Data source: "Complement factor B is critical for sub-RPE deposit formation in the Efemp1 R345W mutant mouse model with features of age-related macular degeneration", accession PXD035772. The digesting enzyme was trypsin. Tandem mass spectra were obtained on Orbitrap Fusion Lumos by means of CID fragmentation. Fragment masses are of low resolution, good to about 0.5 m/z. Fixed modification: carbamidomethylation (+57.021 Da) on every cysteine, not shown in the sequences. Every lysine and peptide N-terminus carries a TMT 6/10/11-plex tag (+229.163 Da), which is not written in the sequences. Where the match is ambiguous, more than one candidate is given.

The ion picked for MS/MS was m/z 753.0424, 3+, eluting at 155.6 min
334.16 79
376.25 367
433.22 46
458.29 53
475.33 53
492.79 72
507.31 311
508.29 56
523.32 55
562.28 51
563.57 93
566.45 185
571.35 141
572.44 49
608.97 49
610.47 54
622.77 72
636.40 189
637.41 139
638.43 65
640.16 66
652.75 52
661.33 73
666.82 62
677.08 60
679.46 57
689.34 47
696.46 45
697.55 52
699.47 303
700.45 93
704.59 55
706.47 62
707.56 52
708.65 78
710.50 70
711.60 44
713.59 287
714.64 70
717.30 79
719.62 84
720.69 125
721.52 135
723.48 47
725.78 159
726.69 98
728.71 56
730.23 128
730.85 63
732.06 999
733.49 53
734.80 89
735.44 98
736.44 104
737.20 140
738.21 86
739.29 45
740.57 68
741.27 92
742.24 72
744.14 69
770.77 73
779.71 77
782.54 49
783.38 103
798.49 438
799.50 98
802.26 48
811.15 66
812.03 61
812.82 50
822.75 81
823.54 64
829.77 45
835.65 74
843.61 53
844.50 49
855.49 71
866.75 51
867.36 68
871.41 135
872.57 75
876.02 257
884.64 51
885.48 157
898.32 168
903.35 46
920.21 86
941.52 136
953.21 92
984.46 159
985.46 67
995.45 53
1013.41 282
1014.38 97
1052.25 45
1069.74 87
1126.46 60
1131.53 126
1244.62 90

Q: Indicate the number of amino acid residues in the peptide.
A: Residues: 15.

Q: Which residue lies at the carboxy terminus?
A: K (lysine).

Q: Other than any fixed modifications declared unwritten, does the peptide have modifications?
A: Yes, this peptide has oxidation on M8 and oxidation on M12.

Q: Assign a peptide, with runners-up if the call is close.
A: EVLQVGEM(ox)IDDM(ox)EMK, probability 98%

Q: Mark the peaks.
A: 376.25: y1, 507.31: y2, 636.40: y3, 783.38: y4, 898.32: y5, 1013.41: y6, 1126.46: y7, 730.23: y10²⁺, 458.29: b2, 571.35: b3, 699.47: b4, 798.49: b5, 855.49: b6, 984.46: b7, 492.79: b7²⁺, 1131.53: b8, 566.45: b8²⁺, 1244.62: b9, 876.02: b13²⁺, 995.45: y6-H2O, 508.29: y2 M+1, 572.44: b3 M+1, 700.45: b4 M+1, 799.50: b5 M+1, 985.46: b7 M+1, 1014.38: y6 M+1

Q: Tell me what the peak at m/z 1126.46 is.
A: m/z 1126.46: y7, the last 7 residues (IDDMEMK), charge 1+.

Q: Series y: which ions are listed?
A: y1, y2, y3, y4, y5, y6, y7 and y10.

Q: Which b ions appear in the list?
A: b2, b3, b4, b5, b6, b7, b8, b9 and b13.

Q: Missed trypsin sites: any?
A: Missed cleavages: none.